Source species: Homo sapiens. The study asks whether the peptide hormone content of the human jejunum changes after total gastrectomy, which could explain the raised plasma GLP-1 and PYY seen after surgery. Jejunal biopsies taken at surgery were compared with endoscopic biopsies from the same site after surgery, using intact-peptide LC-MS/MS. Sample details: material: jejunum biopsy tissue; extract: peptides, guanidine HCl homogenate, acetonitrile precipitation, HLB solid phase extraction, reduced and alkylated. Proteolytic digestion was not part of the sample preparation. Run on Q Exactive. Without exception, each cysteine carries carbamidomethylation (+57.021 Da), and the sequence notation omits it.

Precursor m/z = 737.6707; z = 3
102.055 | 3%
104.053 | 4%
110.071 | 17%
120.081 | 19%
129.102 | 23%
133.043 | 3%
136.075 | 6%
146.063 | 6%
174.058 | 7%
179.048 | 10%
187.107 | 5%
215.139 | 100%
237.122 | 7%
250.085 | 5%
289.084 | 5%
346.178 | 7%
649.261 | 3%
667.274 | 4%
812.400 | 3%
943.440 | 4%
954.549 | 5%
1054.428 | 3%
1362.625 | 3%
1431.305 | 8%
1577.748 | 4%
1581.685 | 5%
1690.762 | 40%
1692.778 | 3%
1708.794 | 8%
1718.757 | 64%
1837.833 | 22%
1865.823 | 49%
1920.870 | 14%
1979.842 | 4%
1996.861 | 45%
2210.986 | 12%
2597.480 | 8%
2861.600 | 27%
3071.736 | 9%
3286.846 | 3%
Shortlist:
- [+42.0106]-MDSKYQCVKLNDGHFMPV, probability 90%
Calculated mass: 2209.9959 Da
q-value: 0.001
Interpreted peaks:
mz,ion
104.05,M immonium
110.07,H immonium
120.08,F immonium
133.04,C(cam) immonium
136.08,Y immonium
146.06,a1
174.06,b1
215.14,y2
289.08,b2
346.18,y3
649.26,b5-H2O
667.27,b5
1054.43,b8
1581.69,b13
1690.76,y14-NH3
1718.76,b14
1837.83,a15
1865.82,b15
1979.84,b16-NH3
1996.86,b16
2210.99,precursor